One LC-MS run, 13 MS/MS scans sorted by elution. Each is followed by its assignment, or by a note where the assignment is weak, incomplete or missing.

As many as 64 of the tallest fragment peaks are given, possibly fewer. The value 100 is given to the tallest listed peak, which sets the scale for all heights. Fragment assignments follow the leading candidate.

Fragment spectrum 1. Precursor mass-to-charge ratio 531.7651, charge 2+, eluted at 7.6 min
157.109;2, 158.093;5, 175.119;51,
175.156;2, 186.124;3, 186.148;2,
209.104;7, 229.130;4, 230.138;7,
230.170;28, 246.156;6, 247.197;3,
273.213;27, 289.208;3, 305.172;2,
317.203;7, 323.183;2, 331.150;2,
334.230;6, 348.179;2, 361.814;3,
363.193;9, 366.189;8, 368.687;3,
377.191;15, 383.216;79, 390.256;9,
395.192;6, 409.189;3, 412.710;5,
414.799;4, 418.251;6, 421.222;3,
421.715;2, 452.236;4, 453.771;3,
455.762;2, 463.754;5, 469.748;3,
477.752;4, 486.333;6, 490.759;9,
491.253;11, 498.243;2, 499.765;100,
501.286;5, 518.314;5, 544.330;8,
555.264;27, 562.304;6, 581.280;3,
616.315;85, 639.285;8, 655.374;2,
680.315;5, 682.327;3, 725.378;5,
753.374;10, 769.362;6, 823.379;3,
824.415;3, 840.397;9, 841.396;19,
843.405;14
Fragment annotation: y1 +R (175.119), y2 +A (246.156), y3 +H (383.216), y4 +D (498.243), b1 +[TMT6plex]-S (317.203), b2 +T (418.251), b4 +M[Oxidation]D (680.315), b5++ +H (409.189), y1-H2O (157.109), y1-NH3 (158.093), y2-NH3 (229.130), y3-NH3 (366.189), y5-CH4SO (581.280), y6-CH4SO (682.327), b3-CH4SO (501.286), b4-CH4SO (616.315), b5-CH4SO (753.374), b6-CH4SO (824.415), a1 (289.208), a2 (390.256), precursor-CH4SO++ (499.765), cleaved tag (230.170)
Possible sequences:
1. [TMT6plex]-STM[Oxidation]DHAR: 0.99
Molecular formula: C39[13C]4H72N13[15N]O15S; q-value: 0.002; Observed mass: 1061.516 Da

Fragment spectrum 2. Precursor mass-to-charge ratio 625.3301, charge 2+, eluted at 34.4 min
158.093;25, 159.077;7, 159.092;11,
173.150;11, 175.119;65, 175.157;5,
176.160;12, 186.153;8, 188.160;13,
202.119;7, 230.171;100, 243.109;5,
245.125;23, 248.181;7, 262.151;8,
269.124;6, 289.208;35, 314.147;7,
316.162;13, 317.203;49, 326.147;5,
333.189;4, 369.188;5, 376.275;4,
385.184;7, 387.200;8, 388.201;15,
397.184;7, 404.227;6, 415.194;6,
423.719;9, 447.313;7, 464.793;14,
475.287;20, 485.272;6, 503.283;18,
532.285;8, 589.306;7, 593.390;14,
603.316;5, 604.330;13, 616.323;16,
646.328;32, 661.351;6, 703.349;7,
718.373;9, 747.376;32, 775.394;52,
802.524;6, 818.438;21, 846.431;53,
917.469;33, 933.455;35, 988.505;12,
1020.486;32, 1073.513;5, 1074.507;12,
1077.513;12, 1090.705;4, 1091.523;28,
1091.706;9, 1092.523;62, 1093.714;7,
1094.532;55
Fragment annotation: y1 +R (175.119), y2 +S (262.151), y3 +A (333.189), y4 +A (404.227), y6 +GA (532.285), y7 +G (589.306), y8 +G (646.328), y9 +T (747.376), y10 +W (933.455), b1 +[TMT6plex]-S (317.203), b2 +W (503.283), b3 +T (604.330), b4 +G (661.351), b5 +G (718.373), b6 +G (775.394), b7 +A (846.431), b8 +A (917.469), b9 +A (988.505), y1-NH3 (158.093), y2-NH3 (245.125), y3-NH3 (316.162), y4-NH3 (387.200), b2-H2O (485.272), a1 (289.208), a2 (475.287), a7 (818.438), precursor-H2O++ (616.323), internal TG (159.077), internal GGGA (243.109), Imm-W (159.092), cleaved tag (230.171)
Possible sequences:
1. [TMT6plex]-SWTGGGAAASR: 0.99
Molecular formula: C50[13C]4H85N16[15N]O17; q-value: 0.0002; Observed mass: 1248.646 Da

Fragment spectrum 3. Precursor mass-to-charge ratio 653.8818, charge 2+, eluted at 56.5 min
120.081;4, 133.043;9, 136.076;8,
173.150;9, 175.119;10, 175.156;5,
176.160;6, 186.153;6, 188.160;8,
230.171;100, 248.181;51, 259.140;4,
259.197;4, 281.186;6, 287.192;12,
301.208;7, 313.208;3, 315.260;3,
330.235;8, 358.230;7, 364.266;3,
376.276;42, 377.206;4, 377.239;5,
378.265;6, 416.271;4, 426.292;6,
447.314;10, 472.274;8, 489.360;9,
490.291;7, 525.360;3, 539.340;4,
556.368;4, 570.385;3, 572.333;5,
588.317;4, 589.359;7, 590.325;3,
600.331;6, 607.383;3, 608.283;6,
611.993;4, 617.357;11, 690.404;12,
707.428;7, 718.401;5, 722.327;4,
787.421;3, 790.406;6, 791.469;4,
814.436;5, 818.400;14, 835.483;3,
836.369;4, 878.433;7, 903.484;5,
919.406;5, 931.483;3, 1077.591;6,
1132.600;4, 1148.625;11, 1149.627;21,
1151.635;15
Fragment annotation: y1 +K[TMT6plex] (376.276), y2 +I (489.360), y3 +W[Dioxidation] (707.428), y4 +Q (835.483), b1 +[TMT6plex]-G (287.192), b2 +A (358.230), b3 +N (472.274), b4 +Q (600.331), b5 +W[Dioxidation] (818.400), b6 +I (931.483), y3-NH3 (690.404), a1 (259.197), a2 (330.235), a4 (572.333), a5 (790.406), a6 (903.484), cleaved tag (230.171)
Possible sequences:
1. [TMT6plex]-GANQW[Dioxidation]IK[TMT6plex]: 0.90
Molecular formula: C53[13C]8H97N13[15N]2O16; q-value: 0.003; Observed mass: 1305.749 Da

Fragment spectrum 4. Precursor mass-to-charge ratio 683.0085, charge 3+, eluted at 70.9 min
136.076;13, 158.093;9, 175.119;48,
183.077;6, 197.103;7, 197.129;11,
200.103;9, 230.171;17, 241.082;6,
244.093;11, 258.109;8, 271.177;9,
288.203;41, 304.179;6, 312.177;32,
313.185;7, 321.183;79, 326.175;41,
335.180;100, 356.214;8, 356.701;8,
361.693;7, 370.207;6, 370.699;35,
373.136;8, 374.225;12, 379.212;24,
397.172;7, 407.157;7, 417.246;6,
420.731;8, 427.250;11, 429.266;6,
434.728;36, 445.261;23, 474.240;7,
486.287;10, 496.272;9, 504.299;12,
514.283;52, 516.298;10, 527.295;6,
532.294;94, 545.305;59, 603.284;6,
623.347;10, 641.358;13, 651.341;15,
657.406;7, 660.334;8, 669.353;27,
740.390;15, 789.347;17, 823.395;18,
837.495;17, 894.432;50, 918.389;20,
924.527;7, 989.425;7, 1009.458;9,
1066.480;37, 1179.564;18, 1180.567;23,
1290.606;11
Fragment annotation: none made
Possible sequences: no reliable match
Observed mass: 2046.004 Da

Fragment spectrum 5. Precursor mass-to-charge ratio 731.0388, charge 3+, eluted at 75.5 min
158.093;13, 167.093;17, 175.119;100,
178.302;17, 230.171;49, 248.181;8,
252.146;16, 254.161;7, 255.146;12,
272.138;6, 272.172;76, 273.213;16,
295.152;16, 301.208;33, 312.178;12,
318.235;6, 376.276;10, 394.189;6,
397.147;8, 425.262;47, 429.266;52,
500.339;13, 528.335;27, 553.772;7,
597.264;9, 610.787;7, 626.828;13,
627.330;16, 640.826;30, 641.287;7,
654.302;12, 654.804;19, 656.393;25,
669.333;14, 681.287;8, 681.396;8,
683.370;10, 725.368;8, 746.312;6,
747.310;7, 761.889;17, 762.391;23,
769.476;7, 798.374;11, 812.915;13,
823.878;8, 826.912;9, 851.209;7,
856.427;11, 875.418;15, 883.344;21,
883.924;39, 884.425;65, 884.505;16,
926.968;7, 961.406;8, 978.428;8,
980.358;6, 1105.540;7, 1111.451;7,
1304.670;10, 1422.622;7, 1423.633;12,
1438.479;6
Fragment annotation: y1 +R (175.119), y2 +H (312.178), y3 +I (425.262), y5 +ED (669.333), y6 +E (798.374), y8 +H[Carbamidomethyl]L (1105.540), y9++ +D (610.787), y10++ +S (654.302), y11 +D (1422.622), b1 +[TMT6plex]-A (301.208), b2 +Q (429.266), b3 +V (528.335), b4 +Q (656.393), b5 +L (769.476), b6 +D (884.505), b9++ +SDH[Carbamidomethyl] (640.826), b11++ +LE (761.889), b13++ +ED (883.924), y1-NH3 (158.093), y2-NH3 (295.152), y13-NH3++ (823.878), b13-NH3++ (875.418), a1 (273.213), a3 (500.339), precursor-NH3+++ (725.368), internal SDH[Carbamidomethyl] (397.147), cleaved tag (230.171), b11++ isotope (762.391), b13++ isotope (884.425), y11 isotope (1423.633)
Possible sequences:
1. [TMT6plex]-AQVQLDSDH[Carbamidomethyl]LEEDIHR: 0.75
Observed mass: 2190.095 Da

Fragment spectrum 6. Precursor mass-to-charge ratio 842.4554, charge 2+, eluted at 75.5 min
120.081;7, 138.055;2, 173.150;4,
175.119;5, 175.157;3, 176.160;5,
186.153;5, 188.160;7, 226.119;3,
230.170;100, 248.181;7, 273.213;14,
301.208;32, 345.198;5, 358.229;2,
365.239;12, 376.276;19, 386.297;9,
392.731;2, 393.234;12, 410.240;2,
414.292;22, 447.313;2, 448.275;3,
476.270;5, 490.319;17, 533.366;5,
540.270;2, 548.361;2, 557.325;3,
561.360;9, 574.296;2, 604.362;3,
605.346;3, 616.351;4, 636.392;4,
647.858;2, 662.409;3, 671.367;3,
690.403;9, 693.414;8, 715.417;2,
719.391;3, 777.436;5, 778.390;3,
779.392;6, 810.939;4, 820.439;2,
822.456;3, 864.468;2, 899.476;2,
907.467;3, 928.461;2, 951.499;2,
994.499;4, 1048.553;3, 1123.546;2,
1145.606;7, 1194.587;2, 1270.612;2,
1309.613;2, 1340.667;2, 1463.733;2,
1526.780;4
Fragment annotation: y1 +K[TMT6plex] (376.276), y2 +N (490.319), y3 +N[Deamidated] (605.346), y4 +N (719.391), y5 +T (820.439), y6 +S (907.467), y7 +S (994.499), y8 +E (1123.546), y9 +F (1270.612), b1 +[TMT6plex]-A (301.208), b2 +L (414.292), b3 +F (561.360), b4 +E (690.403), b5 +S (777.436), b6 +S (864.468), b9 +TNN[Deamidated] (1194.587), a1 (273.213), a2 (386.297), a3 (533.366), a4 (662.409), Imm-F (120.081), cleaved tag (230.170)
Possible sequences:
1. [TMT6plex]-ALFESSTNN[Deamidated]NK[TMT6plex]: 0.90
2. [TMT6plex]-ALFESSTN[Deamidated]NNK[TMT6plex]: 0.10
These differ only in where the modification sits.
Molecular formula: C67[13C]8H120N16[15N]2O25; Observed mass: 1682.896 Da

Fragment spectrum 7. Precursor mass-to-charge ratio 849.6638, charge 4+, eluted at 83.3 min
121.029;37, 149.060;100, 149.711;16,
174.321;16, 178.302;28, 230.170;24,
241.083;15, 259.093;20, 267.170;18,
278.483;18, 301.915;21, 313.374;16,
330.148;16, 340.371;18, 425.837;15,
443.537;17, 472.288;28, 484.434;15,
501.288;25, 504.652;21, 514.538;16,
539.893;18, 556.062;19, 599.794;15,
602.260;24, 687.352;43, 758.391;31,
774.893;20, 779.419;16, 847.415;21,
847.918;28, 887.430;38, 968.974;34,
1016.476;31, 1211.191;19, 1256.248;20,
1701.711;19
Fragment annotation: y4 (472.288), y17++ (847.415), y20++ +GSV (968.974), b3 +[TMT6plex]-EAA (501.288), b5 +GE (687.352), b6 +A (758.391), b7 +E (887.430), b8 +E (1016.476), cleaved tag (230.170), y17++ isotope (847.918)
Possible sequences:
1. [TMT6plex]-EAAGEAEEEAELGSVPGGERPAGEGQGEPSLR as its M+1 isotope: 0.90
Molecular formula: C137[13C]4H225N40[15N]O56; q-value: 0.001; Observed mass: 3394.626 Da (M+1 peak)

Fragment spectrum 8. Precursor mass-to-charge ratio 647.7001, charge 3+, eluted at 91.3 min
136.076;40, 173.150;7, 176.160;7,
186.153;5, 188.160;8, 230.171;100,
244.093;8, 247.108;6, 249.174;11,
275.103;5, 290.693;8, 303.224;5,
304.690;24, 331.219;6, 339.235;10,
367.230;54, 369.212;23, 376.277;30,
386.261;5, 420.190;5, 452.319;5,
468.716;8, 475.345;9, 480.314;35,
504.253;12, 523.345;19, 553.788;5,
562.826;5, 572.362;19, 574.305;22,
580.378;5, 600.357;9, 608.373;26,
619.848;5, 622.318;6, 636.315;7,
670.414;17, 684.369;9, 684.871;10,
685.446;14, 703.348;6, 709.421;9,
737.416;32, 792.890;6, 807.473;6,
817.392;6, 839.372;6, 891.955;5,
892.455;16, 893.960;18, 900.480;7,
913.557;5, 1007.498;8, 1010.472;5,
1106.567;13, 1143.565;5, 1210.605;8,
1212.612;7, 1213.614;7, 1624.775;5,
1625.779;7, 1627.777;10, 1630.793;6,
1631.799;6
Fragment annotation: y1 +K[TMT6plex] (376.277), y2 +V (475.345), y3 +N[Ammonia-loss] (572.362), y4 +L (685.446), y6 +DL (913.557), b1 +[TMT6plex]-H (367.230), b2 +L (480.314), b3 +Q (608.373), b3++ (304.690), b4 +E (737.416), b4++ (369.212), b5 +Y (900.480), b7 +QD (1143.565), a1 (339.235), a2 (452.319), a3 (580.378), a4 (709.421), internal QD (244.093), Imm-Y (136.076), cleaved tag (230.171)
Possible sequences:
1. [TMT6plex]-HLQEYQDLLN[Ammonia-loss]VK[TMT6plex]: 0.75
Observed mass: 1940.078 Da

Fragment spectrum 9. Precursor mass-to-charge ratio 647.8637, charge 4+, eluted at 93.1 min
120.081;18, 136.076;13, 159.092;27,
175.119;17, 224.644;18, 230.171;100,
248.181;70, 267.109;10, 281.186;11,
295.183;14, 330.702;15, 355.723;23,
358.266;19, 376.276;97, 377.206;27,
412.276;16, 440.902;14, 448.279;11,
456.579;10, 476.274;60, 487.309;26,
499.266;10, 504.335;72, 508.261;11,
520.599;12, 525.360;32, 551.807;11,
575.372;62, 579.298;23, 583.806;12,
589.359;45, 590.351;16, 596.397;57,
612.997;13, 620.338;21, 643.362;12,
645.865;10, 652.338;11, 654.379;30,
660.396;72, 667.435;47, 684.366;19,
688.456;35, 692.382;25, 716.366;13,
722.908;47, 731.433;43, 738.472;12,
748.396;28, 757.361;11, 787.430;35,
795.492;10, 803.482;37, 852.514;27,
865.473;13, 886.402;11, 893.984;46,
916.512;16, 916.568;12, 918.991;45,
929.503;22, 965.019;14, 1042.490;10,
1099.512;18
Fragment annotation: y1 +K[TMT6plex] (376.276), y2 +Q (504.335), y3 +A (575.372), y4 +L (688.456), y5 +D (803.482), y6 +L (916.568), y11++ (787.430), y13++ +GV (865.473), y14++ +G (893.984), y15++ +A (929.503), y16++ +A (965.019), b1 +[TMT6plex]-M[Oxidation] (377.206), b2 +V (476.274), b3 +L (589.359), b4 +A (660.396), b5 +A (731.433), b8 +AGG (916.512), b11++ +VE[Cation:Na]H (652.338), b12++ +Q (716.366), y1-H2O (358.266), y2-NH3 (487.309), b2-CH4SO (412.276), b3-CH4SO (525.360), b4-CH4SO (596.397), b5-CH4SO (667.435), b6-CH4SO (738.472), b7-CH4SO (795.492), b8-CH4SO (852.514), a2 (448.279), precursor-H2O++++ (643.362), cleaved tag (230.171)
Possible sequences:
1. [TMT6plex]-M[Oxidation]VLAAAGGVEHQQLLDLAQK[TMT6plex] + a sodium ion in place of a proton (+21.982 Da) (site open): 0.90
Observed mass: 2587.426 Da

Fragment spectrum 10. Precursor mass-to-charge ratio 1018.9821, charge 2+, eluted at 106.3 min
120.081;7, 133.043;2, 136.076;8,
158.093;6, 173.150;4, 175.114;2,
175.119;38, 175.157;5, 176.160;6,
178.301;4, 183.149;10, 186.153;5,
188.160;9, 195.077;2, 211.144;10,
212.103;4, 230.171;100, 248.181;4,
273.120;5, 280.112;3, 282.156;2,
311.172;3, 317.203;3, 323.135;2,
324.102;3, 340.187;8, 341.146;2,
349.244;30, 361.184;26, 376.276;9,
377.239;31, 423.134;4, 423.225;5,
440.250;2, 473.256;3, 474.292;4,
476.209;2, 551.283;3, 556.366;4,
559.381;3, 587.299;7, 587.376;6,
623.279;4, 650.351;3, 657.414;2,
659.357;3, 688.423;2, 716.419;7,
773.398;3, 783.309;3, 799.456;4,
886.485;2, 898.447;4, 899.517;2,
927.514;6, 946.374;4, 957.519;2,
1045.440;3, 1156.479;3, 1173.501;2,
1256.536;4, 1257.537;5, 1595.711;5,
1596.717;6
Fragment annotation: y1 +R (175.119), y3 +AD (361.184), y4 +D (476.209), y5 +F (623.279), y6 +C[Carbamidomethyl] (783.309), y7 +Y (946.374), y8 +V (1045.440), y9 +Q (1173.501), b1 +[TMT6plex]-F (377.239), b2 +P (474.292), b3 +L (587.376), b4 +E (716.419), y1-NH3 (158.093), y2-NH3 (273.120), y9-NH3 (1156.479), y10-CH4SO (1256.536), y13-CH4SO (1595.711), b5-CH4SO (799.456), b6-CH4SO (927.514), a1 (349.244), a3 (559.381), a4 (688.423), internal PL-CO (183.149), internal PL (211.144), internal YC[Carbamidomethyl] (324.102), internal PLE (340.187), internal C[Carbamidomethyl]FD (423.134), Imm-F (120.081), Imm-C(cam) (133.043), Imm-Y (136.076), cleaved tag (230.171), y10-CH4SO isotope (1257.537), y13-CH4SO isotope (1596.717)
Possible sequences:
1. [TMT6plex]-FPLEM[Oxidation]QVYC[Carbamidomethyl]FDADR as its M+1 isotope: 0.99
Molecular formula: C88[13C]4H135N20[15N]O27S2; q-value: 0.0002; Observed mass: 2035.950 Da (M+1 peak)

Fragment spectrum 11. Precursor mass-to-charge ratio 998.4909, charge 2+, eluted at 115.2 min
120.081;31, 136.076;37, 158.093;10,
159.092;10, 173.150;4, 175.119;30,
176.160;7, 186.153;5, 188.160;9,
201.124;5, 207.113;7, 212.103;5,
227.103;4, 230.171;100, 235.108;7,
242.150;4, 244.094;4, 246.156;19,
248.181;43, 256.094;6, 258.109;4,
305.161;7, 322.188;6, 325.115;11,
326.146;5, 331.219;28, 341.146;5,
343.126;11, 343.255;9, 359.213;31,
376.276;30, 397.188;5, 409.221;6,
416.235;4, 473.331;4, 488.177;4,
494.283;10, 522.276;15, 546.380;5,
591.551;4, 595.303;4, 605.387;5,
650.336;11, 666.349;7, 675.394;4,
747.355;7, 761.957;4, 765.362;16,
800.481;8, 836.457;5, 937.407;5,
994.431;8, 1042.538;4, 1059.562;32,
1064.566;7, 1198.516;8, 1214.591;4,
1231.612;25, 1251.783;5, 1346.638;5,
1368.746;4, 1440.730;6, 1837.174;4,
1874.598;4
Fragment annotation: y1 +R (175.119), y2 +F (322.188), y3 +S (409.221), y9 (1059.562), y11 +GD (1231.612), y12 +N[Deamidated] (1346.638), b1 +[TMT6plex]-E (359.213), b2 +Y (522.276), b3 +Q (650.336), b4 +N[Deamidated] (765.362), b6 +GD (937.407), b7 +G (994.431), b9 +FG (1198.516), y1-NH3 (158.093), y2-NH3 (305.161), y9-NH3 (1042.538), y11-NH3 (1214.591), b4-H2O (747.355), a1 (331.219), a2 (494.283), internal LS (201.124), internal SF-CO (207.113), internal SF (235.108), internal QN[Deamidated] (244.094), Imm-F (120.081), Imm-Y (136.076), cleaved tag (230.171)
Possible sequences:
1. [TMT6plex]-EYQN[Deamidated]GDGFGYLLSFR: 0.99
Molecular formula: C89[13C]4H131N20[15N]O28; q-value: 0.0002; Observed mass: 1994.967 Da

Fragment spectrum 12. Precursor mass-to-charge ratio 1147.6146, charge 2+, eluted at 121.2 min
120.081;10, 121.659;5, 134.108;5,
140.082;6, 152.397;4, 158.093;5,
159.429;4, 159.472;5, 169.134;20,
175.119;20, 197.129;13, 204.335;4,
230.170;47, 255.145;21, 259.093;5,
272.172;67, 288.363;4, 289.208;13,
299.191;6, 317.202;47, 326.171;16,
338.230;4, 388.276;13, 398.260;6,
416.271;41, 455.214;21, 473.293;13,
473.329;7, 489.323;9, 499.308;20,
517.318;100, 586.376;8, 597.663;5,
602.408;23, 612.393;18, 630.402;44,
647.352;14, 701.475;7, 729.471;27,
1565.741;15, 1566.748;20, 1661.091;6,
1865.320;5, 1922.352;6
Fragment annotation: y1 +R (175.119), y2 +P (272.172), y5 +FVE (647.352), y13 (1565.741), b1 +[TMT6plex]-S (317.202), b2 +V (416.271), b3 +T (517.318), b4 +L (630.402), b5 +V (729.471), y1-NH3 (158.093), y2-NH3 (255.145), b2-H2O (398.260), b3-H2O (499.308), b4-H2O (612.393), a1 (289.208), a2 (388.276), a3 (489.323), a4 (602.408), a5 (701.475), internal VP-CO (169.134), internal VP (197.129), internal EE (259.093), internal PVE (326.171), internal PVEE (455.214), Imm-F (120.081), cleaved tag (230.170), y13 isotope (1566.748)
Possible sequences:
1. [TMT6plex]-SVTLVPVEEFSTEFVEPR: 0.90
Molecular formula: C102[13C]4H165N22[15N]O33; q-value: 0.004; Observed mass: 2293.215 Da

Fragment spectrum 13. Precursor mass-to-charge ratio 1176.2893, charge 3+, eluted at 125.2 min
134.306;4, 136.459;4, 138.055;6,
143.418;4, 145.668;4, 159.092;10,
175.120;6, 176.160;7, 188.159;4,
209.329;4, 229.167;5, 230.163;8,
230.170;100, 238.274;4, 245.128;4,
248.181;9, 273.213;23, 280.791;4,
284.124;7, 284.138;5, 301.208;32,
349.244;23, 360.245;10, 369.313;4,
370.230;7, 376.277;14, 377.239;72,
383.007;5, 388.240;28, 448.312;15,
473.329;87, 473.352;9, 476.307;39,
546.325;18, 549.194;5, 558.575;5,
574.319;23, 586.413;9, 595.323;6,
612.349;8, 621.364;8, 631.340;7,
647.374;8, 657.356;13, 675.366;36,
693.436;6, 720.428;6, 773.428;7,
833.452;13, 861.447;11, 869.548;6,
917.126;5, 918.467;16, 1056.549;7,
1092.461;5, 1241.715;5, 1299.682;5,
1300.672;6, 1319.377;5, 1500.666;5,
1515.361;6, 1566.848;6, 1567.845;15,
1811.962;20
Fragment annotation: y1 +K[TMT6plex] (376.277), y2 +P (473.329), y3 +L (586.413), y5 +PW (869.548), y8 +RDT (1241.715), y8++ (621.364), b1 +[TMT6plex]-A (301.208), b2 +S (388.240), b3 +W (574.319), b4 +T (675.366), b5 +W (861.447), b6 +G (918.467), b2-H2O (370.230), b4-H2O (657.356), a1 (273.213), a2 (360.245), a3 (546.325), a4 (647.374), a5 (833.452), internal GPE (284.124), internal PW (284.138), Imm-W (159.092), cleaved tag (230.170)
Possible sequences:
1. [TMT6plex]-ASWTWGPEGQGAILLVNC[Carbamidomethyl]DRDTPWLPK[TMT6plex] as its M+1 isotope: 0.90
Molecular formula: C155[13C]8H247N39[15N]2O44S; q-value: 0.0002; Observed mass: 3525.846 Da (M+1 peak)

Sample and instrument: The sample comes from Mus musculus. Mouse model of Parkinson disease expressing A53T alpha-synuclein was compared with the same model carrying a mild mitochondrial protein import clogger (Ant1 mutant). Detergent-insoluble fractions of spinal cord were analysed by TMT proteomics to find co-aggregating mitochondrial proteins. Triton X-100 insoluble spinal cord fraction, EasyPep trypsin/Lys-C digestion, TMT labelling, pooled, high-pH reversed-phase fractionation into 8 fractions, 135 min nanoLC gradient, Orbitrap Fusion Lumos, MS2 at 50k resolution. The proteins had been digested by trypsin. The instrument in this experiment was Orbitrap Fusion Lumos.